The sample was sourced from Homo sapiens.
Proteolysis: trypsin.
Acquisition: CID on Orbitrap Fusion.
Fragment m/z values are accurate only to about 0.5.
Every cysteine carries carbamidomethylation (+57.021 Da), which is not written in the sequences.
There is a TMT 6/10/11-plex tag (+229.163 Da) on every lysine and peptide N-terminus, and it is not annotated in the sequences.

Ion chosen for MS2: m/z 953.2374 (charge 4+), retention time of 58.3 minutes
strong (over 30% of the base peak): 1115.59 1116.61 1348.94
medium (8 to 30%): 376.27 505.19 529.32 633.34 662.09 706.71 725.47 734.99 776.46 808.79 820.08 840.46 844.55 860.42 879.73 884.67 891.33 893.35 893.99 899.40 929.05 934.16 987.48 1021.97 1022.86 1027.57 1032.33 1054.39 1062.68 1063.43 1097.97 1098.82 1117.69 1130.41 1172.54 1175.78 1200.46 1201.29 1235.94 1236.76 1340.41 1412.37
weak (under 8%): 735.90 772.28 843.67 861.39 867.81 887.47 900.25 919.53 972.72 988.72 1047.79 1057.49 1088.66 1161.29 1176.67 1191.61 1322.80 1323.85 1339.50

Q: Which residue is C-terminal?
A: Lysine [K].

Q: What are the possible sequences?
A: GLEPVDFQPQAGFAAEGVESGTAFSDINLQEK (99%)

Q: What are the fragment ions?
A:
y1: 376.27
y2: 505.19
b3: 529.32
y3: 633.34
y9++: 662.09
b5: 725.47
b12++: 734.99
y12++: 776.46
y13++: 820.08
b6: 840.46
y5: 860.42
y5 isotope: 861.39
y14++: 884.67
y15++: 934.16
b17++: 972.72
b7: 987.48
b18++: 1021.97
y18++: 1062.68
y7: 1088.66
y19++: 1097.97
b8: 1115.59
b8 isotope: 1116.61
y8: 1175.78
y8 isotope: 1176.67
y22++ or b23-H2O++: 1235.94
y9: 1322.80
y9 isotope: 1323.85
y25++: 1412.37

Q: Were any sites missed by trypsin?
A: No site was missed.

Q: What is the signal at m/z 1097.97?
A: The identity of the m/z 1097.97 peak is y19++: the last 19 residues (AAEGVESGTAFSDINLQEK), charge 2+.